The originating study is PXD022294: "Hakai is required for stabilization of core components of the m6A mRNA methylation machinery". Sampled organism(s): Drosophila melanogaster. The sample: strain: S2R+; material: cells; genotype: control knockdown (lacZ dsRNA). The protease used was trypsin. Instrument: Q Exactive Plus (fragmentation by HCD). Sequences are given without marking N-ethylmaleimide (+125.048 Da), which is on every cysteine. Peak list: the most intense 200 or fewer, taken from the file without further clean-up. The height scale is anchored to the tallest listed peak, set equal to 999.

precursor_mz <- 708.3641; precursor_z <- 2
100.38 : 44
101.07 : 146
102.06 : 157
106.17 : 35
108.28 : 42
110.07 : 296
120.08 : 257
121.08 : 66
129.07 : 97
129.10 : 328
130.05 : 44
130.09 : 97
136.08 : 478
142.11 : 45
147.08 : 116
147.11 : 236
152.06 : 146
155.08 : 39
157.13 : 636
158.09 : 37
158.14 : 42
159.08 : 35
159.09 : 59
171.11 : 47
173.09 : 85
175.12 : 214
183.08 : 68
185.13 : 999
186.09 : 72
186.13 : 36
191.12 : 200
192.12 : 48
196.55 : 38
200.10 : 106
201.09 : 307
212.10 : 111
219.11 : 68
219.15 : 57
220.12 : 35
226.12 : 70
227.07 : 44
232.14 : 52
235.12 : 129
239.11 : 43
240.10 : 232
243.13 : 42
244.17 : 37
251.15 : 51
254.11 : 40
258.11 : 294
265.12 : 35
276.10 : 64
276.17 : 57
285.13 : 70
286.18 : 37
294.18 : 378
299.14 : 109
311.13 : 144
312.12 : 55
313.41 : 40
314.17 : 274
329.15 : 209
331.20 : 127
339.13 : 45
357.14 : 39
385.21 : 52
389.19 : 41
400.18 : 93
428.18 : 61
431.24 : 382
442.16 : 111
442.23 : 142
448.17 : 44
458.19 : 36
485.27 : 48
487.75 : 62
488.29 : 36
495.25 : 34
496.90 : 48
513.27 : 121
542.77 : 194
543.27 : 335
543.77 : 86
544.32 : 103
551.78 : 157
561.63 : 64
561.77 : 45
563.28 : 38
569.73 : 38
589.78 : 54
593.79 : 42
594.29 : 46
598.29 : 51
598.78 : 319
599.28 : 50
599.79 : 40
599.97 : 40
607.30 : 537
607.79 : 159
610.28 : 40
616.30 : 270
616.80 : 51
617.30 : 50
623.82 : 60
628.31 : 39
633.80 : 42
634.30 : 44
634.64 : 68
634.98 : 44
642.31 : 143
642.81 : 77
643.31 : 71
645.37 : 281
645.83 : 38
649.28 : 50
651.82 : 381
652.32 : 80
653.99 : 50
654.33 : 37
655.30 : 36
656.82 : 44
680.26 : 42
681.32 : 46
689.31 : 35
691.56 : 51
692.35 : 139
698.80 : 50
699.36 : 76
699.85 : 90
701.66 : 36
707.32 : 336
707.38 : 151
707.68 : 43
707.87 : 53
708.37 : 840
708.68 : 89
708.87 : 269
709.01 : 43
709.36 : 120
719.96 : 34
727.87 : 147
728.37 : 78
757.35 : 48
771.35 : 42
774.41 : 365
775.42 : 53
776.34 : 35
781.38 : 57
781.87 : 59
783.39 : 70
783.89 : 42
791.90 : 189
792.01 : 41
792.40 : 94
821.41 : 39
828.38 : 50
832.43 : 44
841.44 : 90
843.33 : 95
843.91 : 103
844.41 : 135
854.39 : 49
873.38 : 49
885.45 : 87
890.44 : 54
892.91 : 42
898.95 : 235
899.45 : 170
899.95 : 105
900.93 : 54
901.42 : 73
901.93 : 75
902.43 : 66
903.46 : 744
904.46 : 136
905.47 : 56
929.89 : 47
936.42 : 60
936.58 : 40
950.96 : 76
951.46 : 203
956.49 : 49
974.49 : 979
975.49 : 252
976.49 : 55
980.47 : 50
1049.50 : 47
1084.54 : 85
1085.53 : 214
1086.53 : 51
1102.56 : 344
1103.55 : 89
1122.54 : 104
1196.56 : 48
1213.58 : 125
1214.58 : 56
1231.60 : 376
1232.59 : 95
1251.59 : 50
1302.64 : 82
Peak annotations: 147.11: y1 | 294.18: y2 | 431.24: y3 | 544.32: y4 | 645.37: y5 | 774.41: y6 | 903.46: y7 | 974.49: y8 | 487.75: y8++ | 1102.56: y9 | 551.78: y9++ | 1231.60: y10 | 616.30: y10++ | 1302.64: y11 | 651.82: y11++ | 185.13: b2 | 314.17: b3 | 442.23: b4 | 513.27: b5 | 642.31: b6 | 771.35: b7 | 1122.54: b10 | 561.77: b10++ | 129.10: y1-H2O | 130.09: y1-NH3 | 276.17: y2-H2O | 885.45: y7-H2O | 956.49: y8-H2O | 1084.54: y9-H2O | 1085.53: y9-NH3 | 542.77: y9-H2O++ | 543.27: y9-NH3++ | 1213.58: y10-H2O | 607.30: y10-H2O++ | 643.31: y11-NH3++ | 495.25: b5-H2O | 854.39: b8-H2O | 1251.59: b11-H2O | 157.13: a2 | 286.18: a3 | 485.27: a5 | 699.36: precursor-H2O++ | 699.85: precursor-NH3++ | 708.37: precursor++ | 173.09: int(AE-CO) | 183.08: int(AE-H2O) | 200.10: int(QA) | 201.09: int(AE) | 240.10: int(EQ-H2O) | 251.15: int(LH) | 258.11: int(EQ) | 285.13: int(HF) | 311.13: int(AEQ-H2O) | 329.15: int(AEQ) | 400.18: int(AEQA) | 458.19: int(EQAE) | 101.07: Imm-Q | 102.06: Imm-E | 110.07: Imm-H | 120.08: Imm-F | 121.08: Imm-F iso1 | 158.14: a2 iso1 | 186.13: b2 iso1 | 543.77: y9-NH3++ iso1 | 607.79: y10-H2O++ iso1 | 616.80: y10++ iso1 | 617.30: y10++ iso2 | 652.32: y11++ iso1 | 708.87: precursor++ iso1 | 709.36: precursor++ iso2 | 775.42: y6 iso1 | 904.46: y7 iso1 | 905.47: y7 iso2 | 975.49: y8 iso1 | 976.49: y8 iso2 | 1086.53: y9-NH3 iso1 | 1103.55: y9 iso1 | 1232.59: y10 iso1
Possible sequences:
- LAEQAEETLHFK, 0.99
PTMs: none
Chemical formula: C63H98N16O21
Calculated mass: 1414.7092 Da
Precursor error: +3.1 ppm
Share of listed intensity explained: 63%
Measured neutral mass: 1414.714 Da